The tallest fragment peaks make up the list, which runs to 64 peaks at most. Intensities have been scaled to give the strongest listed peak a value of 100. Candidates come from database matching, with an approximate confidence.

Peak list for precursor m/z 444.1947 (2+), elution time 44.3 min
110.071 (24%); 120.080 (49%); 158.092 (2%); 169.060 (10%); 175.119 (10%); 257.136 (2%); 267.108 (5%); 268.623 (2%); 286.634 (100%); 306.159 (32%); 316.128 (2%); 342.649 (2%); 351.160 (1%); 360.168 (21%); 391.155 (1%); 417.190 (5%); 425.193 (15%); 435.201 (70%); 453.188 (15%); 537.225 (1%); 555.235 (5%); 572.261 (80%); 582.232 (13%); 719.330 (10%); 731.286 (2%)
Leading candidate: AN(-nh3)FHEMR
P(correct): 0.75
Observed mass: 886.375 Da
Fragment matches: 110.071 is imm H; 120.080 is imm F; 158.092 is y1-NH3; 169.060 is b2; 175.119 is y1; 267.108 is int. HE; 286.634 is y4²⁺; 306.159 is y2; 316.128 is b3; 351.160 is y5-H2O²⁺; 360.168 is y5²⁺; 417.190 is y3-H2O; 425.193 is a4; 435.201 is y3; 453.188 is b4; 555.235 is y4-NH3; 572.261 is y4; 582.232 is b5; 719.330 is y5

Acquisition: Material from Paramecium triaurelia was analysed. The study asks how germline-specific scnRNAs are selected during programmed DNA elimination in Paramecium and identifies Gtsf1 as a Ptiwi09 partner. For the proteomics, 3xFLAG-Ptiwi09-expressing cells and non-transformed control cells near the onset of autogamy were used for anti-FLAG immunoprecipitation. Co-purified proteins were compared by label-free MS: four Ptiwi09 IP replicates against two control IP replicates. Digestion was done with trypsin. The instrument was LTQ Orbitrap Elite.